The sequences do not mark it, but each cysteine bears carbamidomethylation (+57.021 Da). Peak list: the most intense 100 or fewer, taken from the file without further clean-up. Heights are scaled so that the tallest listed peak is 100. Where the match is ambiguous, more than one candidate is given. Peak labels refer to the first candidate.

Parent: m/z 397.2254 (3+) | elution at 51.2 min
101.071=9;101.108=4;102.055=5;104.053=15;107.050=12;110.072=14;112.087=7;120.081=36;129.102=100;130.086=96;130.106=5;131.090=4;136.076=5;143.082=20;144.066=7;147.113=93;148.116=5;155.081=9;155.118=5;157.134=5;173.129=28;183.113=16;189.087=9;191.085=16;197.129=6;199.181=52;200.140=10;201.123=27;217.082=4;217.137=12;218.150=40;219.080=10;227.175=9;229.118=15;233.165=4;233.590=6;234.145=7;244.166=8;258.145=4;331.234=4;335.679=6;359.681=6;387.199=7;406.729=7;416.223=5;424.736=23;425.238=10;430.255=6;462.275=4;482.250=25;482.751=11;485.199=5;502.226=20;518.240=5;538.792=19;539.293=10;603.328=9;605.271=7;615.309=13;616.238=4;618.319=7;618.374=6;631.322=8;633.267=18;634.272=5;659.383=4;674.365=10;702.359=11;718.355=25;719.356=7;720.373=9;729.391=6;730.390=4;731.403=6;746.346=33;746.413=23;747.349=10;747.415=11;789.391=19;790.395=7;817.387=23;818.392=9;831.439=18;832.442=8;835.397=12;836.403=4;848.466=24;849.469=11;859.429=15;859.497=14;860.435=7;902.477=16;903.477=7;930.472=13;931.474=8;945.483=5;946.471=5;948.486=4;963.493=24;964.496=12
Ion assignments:
147.11: y1 +K
218.15: y2 +A
331.23: y3 +L
462.28: y4 +M
618.37: y5 +R
848.47: y7 +TE
424.74: y7^2+
963.49: y8 +D
482.25: y8^2+
538.79: y9^2+ +L
227.18: b2 +IL
859.43: b7
129.10: y1-H2O
130.09: y1-NH3
200.14: y2-H2O
201.12: y2-NH3
831.44: y7-NH3
416.22: y7-NH3^2+
945.48: y8-H2O
946.47: y8-NH3
199.18: a2
387.20: int. TER
502.23: int. DTER
518.24: int. TERM
101.11: immonium K
102.06: immonium E
104.05: immonium M
112.09: immonium R-NH3
130.11: y1-H2O isotope
131.09: y1-NH3 isotope
148.12: y1 isotope
425.24: y7^2+ isotope
482.75: y8^2+ isotope
539.29: y9^2+ isotope
832.44: y7-NH3 isotope
849.47: y7 isotope
860.44: b7 isotope
964.50: y8 isotope
Candidate: ILDTERMLAK
Confidence: 99%
Modified residues: none
Mass error: +0.6 ppm
Explained intensity: 53%
Bonds covered: 8 of 9
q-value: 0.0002
Organism: Mus musculus
Measured neutral mass: 1188.654 Da
Residues whose order the peaks leave open: T4-E5

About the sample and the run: The sample originates from Mus musculus. Conditions of this sample: fraction: SAX fraction pH 11. The proteins had been digested by trypsin. Fragmentation by HCD.